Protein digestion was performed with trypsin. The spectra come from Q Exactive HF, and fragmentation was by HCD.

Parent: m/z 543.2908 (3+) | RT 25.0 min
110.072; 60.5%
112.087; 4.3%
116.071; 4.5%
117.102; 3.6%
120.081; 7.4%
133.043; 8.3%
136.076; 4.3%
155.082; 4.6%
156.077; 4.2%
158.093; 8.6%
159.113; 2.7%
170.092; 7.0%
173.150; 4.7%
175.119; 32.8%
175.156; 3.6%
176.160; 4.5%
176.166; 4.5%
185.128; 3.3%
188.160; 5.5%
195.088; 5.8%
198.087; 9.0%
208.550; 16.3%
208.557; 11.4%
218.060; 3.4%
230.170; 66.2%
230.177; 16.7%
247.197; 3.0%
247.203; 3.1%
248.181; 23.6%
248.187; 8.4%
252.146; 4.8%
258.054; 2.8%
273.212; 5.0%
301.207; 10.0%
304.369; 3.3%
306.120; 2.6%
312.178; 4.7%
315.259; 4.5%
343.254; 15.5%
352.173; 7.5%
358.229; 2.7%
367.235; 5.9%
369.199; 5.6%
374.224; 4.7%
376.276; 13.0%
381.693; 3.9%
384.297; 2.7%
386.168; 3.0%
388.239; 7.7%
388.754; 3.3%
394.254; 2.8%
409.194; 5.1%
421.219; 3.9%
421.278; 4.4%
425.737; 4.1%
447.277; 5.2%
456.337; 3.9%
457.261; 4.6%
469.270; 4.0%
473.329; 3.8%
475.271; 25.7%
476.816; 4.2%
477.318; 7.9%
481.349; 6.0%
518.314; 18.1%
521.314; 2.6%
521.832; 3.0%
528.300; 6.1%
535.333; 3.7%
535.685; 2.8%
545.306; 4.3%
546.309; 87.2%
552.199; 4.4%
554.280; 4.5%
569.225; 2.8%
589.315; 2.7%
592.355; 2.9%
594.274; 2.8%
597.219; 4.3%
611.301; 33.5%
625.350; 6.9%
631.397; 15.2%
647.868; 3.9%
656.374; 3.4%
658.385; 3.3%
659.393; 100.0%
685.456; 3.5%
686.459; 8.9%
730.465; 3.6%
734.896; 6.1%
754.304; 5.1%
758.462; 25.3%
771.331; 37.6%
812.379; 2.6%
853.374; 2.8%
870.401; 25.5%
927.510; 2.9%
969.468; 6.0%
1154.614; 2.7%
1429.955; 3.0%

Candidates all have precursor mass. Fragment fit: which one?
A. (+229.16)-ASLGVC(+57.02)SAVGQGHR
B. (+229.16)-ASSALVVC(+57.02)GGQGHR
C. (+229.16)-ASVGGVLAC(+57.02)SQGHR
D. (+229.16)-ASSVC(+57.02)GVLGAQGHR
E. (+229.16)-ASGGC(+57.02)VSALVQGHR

Option B. Matched fragment ions of the b and y series: 6 for A, 15 for B, 5 for C, 6 for D and 5 for E.

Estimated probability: 99%
Labelled peaks: 175.119: y1, 312.178: y2, 369.199: y3, 554.280: y5, 611.301: y6, 771.331: y7, 386.168: y7++, 870.401: y8, 969.468: y9, 301.207: b1, 388.239: b2, 475.271: b3, 546.309: b4, 659.393: b5, 758.462: b6, 158.093: y1-NH3, 352.173: y3-NH3, 594.274: y6-NH3, 754.304: y7-NH3, 853.374: y8-NH3, 457.261: b3-H2O, 528.300: b4-H2O, 273.212: a1, 447.277: a3, 518.314: a4, 631.397: a5, 730.465: a6, 185.128: internal-AL, 195.088: internal-GH, 218.060: internal-C(+57.02)G, 110.072: immonium H, 112.087: immonium R-NH3, 133.043: immonium C(cam), 230.170: whole tag